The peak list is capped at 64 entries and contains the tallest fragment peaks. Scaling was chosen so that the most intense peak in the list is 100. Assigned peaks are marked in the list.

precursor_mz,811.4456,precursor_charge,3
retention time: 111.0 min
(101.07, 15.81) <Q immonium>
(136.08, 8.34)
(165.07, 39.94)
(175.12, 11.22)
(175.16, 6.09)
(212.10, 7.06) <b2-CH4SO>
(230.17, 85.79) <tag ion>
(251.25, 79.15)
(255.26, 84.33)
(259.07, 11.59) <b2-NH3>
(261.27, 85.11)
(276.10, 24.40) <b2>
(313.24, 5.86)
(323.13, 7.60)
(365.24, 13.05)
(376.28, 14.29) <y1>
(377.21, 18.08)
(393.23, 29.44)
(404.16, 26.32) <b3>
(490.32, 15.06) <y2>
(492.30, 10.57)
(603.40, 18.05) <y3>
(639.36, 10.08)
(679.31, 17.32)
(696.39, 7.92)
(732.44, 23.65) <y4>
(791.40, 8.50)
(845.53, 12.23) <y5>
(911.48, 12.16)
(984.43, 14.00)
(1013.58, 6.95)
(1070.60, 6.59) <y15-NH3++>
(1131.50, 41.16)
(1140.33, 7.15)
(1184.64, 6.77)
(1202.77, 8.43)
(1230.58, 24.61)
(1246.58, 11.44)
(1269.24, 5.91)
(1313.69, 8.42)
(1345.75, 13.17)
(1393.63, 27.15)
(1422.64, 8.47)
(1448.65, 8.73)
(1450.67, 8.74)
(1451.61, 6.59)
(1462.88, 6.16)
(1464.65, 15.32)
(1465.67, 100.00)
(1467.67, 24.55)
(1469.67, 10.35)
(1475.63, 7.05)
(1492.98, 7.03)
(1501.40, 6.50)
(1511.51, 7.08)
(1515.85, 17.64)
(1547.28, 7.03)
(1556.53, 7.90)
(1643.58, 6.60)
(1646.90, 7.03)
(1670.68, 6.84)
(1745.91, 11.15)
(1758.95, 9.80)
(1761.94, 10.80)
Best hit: M[Oxidation]QQLNEGLGQDK[TMT6plex]IELNK[TMT6plex] - 90%
Monoisotopic mass: 2431.3147 Da
Precursor error: +0.1 ppm
Share of listed intensity explained: 22%
Cleavages seen: 7 of 16
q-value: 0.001
Source protein: Rootletin (MGAL_10B030738, A0A8B6DTX0)
Neutral mass: 2431.315 Da

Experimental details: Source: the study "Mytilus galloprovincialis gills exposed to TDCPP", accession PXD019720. This one is from Mytilus galloprovincialis. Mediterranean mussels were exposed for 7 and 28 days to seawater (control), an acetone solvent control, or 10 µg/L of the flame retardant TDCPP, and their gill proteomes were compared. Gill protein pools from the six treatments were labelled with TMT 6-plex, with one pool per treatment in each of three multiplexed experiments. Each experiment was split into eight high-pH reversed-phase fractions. The sample: run type: fraction series; material: gills; mixed conditions: control, solvent control (acetone) and TDCPP 10 µg/L at 7 and 28 days; extract: high pH reversed-phase peptide fraction; fraction: fraction 4. Digestion enzyme: trypsin. The peptides were measured on LTQ Orbitrap Elite.